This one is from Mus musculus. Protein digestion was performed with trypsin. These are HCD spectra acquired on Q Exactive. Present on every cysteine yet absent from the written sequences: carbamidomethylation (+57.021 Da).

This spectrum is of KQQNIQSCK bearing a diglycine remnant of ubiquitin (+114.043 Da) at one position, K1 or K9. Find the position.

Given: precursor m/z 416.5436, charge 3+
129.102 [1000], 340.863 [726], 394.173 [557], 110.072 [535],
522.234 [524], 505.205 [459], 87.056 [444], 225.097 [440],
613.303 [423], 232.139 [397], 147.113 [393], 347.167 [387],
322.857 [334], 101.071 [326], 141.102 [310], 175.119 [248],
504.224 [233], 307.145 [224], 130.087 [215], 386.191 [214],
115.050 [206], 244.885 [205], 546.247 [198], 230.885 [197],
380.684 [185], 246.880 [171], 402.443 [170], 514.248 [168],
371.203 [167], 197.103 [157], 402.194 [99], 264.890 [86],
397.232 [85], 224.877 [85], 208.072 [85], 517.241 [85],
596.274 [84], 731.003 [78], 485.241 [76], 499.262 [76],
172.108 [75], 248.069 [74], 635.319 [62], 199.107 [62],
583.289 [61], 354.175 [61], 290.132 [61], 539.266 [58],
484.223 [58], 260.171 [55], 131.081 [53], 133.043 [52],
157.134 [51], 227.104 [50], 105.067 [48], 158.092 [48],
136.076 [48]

Modification site K1, peptide K(gg)QQNIQSCK. The ions y(3) at 394.173, y(4) at 522.234 and b(4) at 613.303 fit K1 and not K9.

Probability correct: 0.99
Peaks accounted for:
mz,ion
147.113,y(1)
307.145,y(2)
394.173,y(3)
522.234,y(4)
635.319,y(5)
371.203,b(2)
499.262,b(3)
613.303,b(4)
129.102,y(1)-H2O
130.087,y(1)-NH3
504.224,y(4)-H2O
505.205,y(4)-NH3
354.175,b(2)-NH3
596.274,b(4)-NH3
87.056,Imm-N
101.071,Imm-Q
133.043,Imm-C(cam)